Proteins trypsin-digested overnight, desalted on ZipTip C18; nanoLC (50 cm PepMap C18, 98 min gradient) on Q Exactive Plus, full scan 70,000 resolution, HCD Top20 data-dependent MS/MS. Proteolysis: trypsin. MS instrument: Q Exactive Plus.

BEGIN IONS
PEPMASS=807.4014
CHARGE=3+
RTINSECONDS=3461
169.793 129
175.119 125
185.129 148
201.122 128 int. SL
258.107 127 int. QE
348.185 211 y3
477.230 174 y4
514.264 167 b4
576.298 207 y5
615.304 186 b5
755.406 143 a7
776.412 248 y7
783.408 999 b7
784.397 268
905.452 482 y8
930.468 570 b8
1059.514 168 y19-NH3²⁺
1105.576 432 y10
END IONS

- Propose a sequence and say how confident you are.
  {"ERLDTPAFQEQSLESLVESNK": "firm"}